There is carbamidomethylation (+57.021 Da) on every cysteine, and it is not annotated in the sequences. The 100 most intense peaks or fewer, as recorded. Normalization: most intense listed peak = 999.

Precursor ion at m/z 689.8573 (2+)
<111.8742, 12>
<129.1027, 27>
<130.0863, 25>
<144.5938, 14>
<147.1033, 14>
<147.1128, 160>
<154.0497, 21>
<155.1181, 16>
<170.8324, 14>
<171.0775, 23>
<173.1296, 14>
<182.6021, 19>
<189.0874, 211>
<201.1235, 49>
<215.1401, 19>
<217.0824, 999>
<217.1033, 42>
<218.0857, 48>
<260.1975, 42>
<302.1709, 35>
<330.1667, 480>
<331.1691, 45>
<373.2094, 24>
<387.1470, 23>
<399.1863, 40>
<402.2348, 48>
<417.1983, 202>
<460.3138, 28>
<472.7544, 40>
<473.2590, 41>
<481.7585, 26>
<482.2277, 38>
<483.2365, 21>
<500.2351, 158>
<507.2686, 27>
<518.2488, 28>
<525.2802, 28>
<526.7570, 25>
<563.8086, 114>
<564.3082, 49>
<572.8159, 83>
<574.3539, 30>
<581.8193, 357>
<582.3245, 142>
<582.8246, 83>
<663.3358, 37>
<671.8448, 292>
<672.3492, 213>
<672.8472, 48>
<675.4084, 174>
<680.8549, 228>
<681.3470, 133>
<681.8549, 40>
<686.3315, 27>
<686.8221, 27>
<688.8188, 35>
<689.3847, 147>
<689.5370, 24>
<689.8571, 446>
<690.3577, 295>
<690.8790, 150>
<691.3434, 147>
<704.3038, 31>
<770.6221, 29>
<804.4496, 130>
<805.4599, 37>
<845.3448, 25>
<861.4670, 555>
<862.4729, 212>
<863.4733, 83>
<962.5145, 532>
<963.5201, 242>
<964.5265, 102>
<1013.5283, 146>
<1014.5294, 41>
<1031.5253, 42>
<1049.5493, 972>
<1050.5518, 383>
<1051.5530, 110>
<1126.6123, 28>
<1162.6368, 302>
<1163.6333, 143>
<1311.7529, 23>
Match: SELSTGETNSLIK (firm)
Elemental formula: C57H99N15O24; Error: +0.9 ppm; Backbone bonds with an ion: 10 of 12; Taxon: Homo sapiens; Order not shown by the fragments: S1-E2, S10-L11
Annotated peaks:
* 147.1128 = y1
* 260.1975 = y2
* 460.3138 = y4
* 574.3539 = y5
* 675.4084 = y6
* 804.4496 = y7
* 861.4670 = y8
* 962.5145 = y9
* 481.7585 = y9 2+
* 1049.5493 = y10
* 525.2802 = y10 2+
* 1162.6368 = y11
* 581.8193 = y11 2+
* 217.0824 = b2
* 330.1667 = b3
* 417.1983 = b4
* 518.2488 = b5
* 704.3038 = b7
* 129.1027 = y1-H2O
* 130.0863 = y1-NH3
* 472.7544 = y9-H2O 2+
* 1031.5253 = y10-H2O
* 572.8159 = y11-H2O 2+
* 399.1863 = b4-H2O
* 500.2351 = b5-H2O
* 189.0874 = a2
* 302.1709 = a3
* 680.8549 = prec-H2O 2+
* 681.3470 = prec-NH3 2+
* 689.8571 = prec 2+
* 173.1296 = int LS-CO
* 201.1235 = int LS
* 218.0857 = b2 isotope
* 331.1691 = b3 isotope
* 473.2590 = y9-H2O 2+ isotope
* 582.3245 = y11 2+ isotope
* 582.8246 = y11 2+ 2nd isotope
* 681.8549 = prec-NH3 2+ isotope
* 690.3577 = prec 2+ isotope
* 805.4599 = y7 isotope
* 862.4729 = y8 isotope
* 863.4733 = y8 2nd isotope
* 963.5201 = y9 isotope
* 964.5265 = y9 2nd isotope
* 1050.5518 = y10 isotope
* 1051.5530 = y10 2nd isotope
* 1163.6333 = y11 isotope

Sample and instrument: Sample: Homo sapiens. MS/MS fragmentation: HCD.